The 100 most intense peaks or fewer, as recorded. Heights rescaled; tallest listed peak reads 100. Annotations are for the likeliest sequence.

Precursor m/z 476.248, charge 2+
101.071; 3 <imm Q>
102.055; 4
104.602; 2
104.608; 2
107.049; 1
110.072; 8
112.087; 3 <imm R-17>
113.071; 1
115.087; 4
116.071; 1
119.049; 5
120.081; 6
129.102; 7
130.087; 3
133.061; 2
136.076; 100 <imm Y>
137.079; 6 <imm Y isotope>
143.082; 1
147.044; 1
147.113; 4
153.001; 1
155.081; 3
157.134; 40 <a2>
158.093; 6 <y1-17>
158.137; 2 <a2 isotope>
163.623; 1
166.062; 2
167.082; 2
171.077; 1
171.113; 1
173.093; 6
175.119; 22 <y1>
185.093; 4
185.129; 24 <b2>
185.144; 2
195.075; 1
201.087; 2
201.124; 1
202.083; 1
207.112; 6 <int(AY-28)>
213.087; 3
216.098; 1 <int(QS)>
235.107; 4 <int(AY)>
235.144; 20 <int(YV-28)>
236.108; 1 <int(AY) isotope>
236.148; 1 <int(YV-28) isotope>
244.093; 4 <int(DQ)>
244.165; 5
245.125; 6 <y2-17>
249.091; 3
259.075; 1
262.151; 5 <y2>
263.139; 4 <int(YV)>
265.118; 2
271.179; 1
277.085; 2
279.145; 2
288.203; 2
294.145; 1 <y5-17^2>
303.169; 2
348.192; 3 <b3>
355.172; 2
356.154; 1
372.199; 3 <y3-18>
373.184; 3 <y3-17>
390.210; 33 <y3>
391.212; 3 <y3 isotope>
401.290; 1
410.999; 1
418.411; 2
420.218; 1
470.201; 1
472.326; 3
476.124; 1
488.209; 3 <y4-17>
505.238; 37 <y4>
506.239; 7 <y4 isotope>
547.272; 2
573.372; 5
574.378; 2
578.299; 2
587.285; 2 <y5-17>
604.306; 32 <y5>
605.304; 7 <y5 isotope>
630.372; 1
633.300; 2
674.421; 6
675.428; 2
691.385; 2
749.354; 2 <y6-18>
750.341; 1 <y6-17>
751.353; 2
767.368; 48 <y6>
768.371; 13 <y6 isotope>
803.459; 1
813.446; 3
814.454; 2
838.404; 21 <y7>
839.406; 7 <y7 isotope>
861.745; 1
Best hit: LAYVDQSR
Match confidence: confident
Other possibilities: none in contention
Mods: none
Elemental formula: C41H66N12O14
Intensity explained: 76%
Bonds covered: 7 of 7
Protein match: Energy-dependent translational throttle protein EttA (ettA, A0ABR4RAQ5)
Position in protein: 391-398
Taxon: Bordetella bronchiseptica

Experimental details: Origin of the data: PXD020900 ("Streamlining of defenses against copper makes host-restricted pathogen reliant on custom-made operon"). Origin (species): Bordetella bronchiseptica. Sample conditions: material: cells; medium: Stainer-Scholte medium. The protease here was trypsin. Instrument for these spectra: Q Exactive.